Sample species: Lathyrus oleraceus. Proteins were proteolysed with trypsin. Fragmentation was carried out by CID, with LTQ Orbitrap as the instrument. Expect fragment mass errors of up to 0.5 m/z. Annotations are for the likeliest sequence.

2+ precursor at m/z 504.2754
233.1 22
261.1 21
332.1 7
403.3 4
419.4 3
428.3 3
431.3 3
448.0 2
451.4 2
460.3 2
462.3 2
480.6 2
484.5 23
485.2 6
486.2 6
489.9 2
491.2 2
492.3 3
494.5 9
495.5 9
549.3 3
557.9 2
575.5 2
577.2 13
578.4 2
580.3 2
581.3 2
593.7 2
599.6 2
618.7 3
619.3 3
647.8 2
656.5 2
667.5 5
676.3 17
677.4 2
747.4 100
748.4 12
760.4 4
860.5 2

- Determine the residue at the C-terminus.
  Lysine, i.e. K.

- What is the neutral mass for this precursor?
  (m/z − 1.00728) × 2 = 1006.536 Da.

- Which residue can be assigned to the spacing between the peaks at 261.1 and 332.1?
  Observed difference: 71.0. Matching residue: alanine (A). Residue mass: 71.0.

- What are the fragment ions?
  * 462.3 = y4
* 577.2 = y5
* 676.3 = y6
* 747.4 = y7
* 261.1 = b2
* 332.1 = b3
* 431.3 = b4
* 233.1 = a2
* 403.3 = a4
* 578.4 = y5 13C
* 677.4 = y6 13C
* 748.4 = y7 13C

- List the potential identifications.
  FLAVDSVEK [99%]

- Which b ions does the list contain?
  b2, b3 and b4.

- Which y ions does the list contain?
  y4, y5, y6 and y7.

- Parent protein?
  transketolase (KIW84_076434, A0A9D4VXU0, Pisum sativum), residues 87 to 95.